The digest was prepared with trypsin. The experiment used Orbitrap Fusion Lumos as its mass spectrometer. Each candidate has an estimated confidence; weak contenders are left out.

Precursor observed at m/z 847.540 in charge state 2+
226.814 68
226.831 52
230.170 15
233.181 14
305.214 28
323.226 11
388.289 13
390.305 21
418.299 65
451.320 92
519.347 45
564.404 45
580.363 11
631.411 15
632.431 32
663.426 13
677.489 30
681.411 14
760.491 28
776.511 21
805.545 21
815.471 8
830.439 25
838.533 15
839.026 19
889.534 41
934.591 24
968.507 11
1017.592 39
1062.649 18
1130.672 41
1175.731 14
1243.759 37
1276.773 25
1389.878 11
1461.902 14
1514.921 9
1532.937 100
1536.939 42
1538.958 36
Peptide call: [+304.2071]-LTLQEQLLK[+304.2071], probability 99%
Modifications: a TMTpro tag on the N-terminus and a TMTpro tag on K9
Molecular formula: C65[13C]14H138N14[15N]4O21
Share of listed intensity explained: 57%
Backbone bonds with an ion: 8 of 8
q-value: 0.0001
Order not fixed by the main ion series: none
Peak assignments: 305.21 is intact tag, 390.31 is a1, 418.30 is b1, 451.32 is y1, 519.35 is b2, 564.40 is y2, 632.43 is b3, 677.49 is y3, 760.49 is b4, 805.55 is y4, 838.53 is p-18(2+), 839.03 is p-17(2+), 889.53 is b5, 934.59 is y5, 1017.59 is b6, 1062.65 is y6, 1130.67 is b7, 1175.73 is y7, 1243.76 is b8, 1276.77 is y8